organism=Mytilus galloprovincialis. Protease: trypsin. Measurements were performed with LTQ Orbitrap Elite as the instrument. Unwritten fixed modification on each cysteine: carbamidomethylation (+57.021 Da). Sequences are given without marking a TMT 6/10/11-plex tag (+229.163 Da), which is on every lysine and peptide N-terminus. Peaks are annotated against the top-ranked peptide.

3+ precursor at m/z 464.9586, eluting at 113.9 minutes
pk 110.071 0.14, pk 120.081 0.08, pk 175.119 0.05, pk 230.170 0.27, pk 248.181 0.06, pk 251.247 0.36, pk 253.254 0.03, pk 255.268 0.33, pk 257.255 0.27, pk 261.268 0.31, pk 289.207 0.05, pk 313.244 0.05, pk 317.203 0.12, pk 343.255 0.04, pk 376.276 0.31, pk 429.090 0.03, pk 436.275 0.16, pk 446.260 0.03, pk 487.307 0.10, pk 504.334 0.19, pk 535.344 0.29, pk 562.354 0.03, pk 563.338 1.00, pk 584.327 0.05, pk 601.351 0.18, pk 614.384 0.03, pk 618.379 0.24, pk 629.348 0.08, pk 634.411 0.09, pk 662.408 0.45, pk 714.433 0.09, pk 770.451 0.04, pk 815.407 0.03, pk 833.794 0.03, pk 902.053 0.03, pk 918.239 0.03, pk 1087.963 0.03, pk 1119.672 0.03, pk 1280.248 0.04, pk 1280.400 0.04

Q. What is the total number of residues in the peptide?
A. Residue count: 8.

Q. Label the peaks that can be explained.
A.
y1 +K	376.276
y2 +Q	504.334
y3 +N	618.379
b1 +S	317.203
b3 +FV	563.338
b4 +V	662.408
y2-NH3	487.307
y3-NH3	601.351
y4-NH3	714.433
b2-H2O	446.260
a1	289.207
a2	436.275
a3	535.344
a4	634.411
Imm-F	120.081
intact tag	230.170

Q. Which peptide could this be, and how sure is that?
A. SFVVINQK
Confidence: 0.99